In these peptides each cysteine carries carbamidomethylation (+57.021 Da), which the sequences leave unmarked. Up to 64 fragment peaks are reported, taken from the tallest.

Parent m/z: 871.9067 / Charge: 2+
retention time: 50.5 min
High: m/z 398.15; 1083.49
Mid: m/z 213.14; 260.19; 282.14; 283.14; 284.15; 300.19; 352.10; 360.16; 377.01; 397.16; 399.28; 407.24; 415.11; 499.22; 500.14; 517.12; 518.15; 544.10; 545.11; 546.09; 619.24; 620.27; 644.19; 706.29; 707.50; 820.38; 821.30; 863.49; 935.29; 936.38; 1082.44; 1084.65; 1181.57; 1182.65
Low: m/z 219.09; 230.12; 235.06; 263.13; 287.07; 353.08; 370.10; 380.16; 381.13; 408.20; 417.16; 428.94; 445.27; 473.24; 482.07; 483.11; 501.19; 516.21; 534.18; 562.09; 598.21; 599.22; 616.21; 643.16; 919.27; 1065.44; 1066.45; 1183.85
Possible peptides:
* QGNDFVFDNSPDFLK, near certain, 99%
PTMs: none
Elemental formula: C79H111N19O26
Theoretical neutral mass: 1741.7948 Da
Precursor mass error: +2.3 ppm
Explained intensity: 50%
Cleavages seen: 10 of 14
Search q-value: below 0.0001
Source protein: Aldo-keto reductase IolS (iolS, P46336)
Residues: 90-104
Species: Bacillus subtilis
Precursor neutral mass: 1741.799 Da
Order not fixed by the main ion series: Q1-N3, P11-D12, L14-K15
Assignments: 260.19 (y2), 282.14 (b3-18), 283.14 (b3-17), 300.19 (b3), 397.16 (b4-18), 398.15 (b4-17), 399.28 (b4-17 isotope), 407.24 (y3), 408.20 (y3 isotope), 415.11 (b4), 534.18 (a5), 544.10 (b5-18), 545.11 (b5-17), 546.09 (b5-17 isotope), 562.09 (b5), 619.24 (y5), 643.16 (b6-18), 644.19 (b6-17), 706.29 (y6), 820.38 (y7), 935.29 (y8), 1065.44 (y9-17), 1082.44 (y9), 1181.57 (y10)

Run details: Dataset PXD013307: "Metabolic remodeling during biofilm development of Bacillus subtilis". Species sampled: Bacillus subtilis subsp. subtilis NCIB 3610 = ATCC 6051 = DSM 10. Experimental condition: strain: NCIB 3610; material: pellicle biofilm cells; time: 28 h. Cleavage enzyme: trypsin. Fragmentation method: HCD. Fragment m/z values are accurate only to about 0.5.